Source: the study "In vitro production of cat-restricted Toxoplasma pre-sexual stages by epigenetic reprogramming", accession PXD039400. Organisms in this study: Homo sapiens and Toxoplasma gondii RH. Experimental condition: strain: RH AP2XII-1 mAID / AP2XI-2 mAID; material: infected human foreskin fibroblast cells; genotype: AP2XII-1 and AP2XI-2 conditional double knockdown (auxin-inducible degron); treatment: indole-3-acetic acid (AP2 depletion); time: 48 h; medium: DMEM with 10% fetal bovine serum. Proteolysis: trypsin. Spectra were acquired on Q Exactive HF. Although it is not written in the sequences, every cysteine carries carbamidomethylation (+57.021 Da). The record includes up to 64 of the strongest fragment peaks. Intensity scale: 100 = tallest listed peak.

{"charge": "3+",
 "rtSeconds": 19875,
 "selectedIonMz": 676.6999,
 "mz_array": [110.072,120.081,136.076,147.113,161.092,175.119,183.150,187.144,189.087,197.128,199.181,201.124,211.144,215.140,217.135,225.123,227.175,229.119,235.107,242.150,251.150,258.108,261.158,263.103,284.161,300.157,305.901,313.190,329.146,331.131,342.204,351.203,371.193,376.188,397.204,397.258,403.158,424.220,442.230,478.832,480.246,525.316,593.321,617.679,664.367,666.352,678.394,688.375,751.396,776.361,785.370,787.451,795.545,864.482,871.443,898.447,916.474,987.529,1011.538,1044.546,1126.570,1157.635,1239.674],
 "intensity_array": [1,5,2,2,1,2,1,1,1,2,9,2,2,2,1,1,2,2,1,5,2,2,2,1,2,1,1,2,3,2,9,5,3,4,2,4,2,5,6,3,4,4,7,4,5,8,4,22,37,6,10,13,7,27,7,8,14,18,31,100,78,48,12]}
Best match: STIQEAIQIGAEVYQHLK
Estimated confidence: high, 99%
Competing matches: none
Mods: none; Formula: C90H146N24O29; Theoretical neutral mass: 2027.0688 Da; Precursor error: +4.5 ppm; Cleavages seen: 10 of 17; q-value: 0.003; Species: Toxoplasma gondii; Measured neutral mass: 2027.078 Da; Termini: one end was not made by the enzyme; Order not fixed by the main ion series: S1-T2, I3-Q8, H16-L17
Ions assigned: {"147.11": "y1", "397.26": "y3", "525.32": "y4", "688.38": "y5", "787.45": "y6", "916.47": "y7", "987.53": "y8", "1044.55": "y9", "1157.64": "y10", "189.09": "b2", "871.44": "b8", "284.16": "b3-H2O", "161.09": "a2", "187.14": "internal TI-CO", "197.13": "internal TI-H2O", "201.12": "internal EV-CO", "215.14": "internal TI", "229.12": "internal EV", "242.15": "internal IQ", "251.15": "internal HL", "258.11": "internal QE", "300.16": "internal AEV", "313.19": "internal AIQ", "329.15": "internal QEA", "371.19": "internal IQE", "442.23": "internal IQEA", "110.07": "imm(H)", "136.08": "imm(Y)"}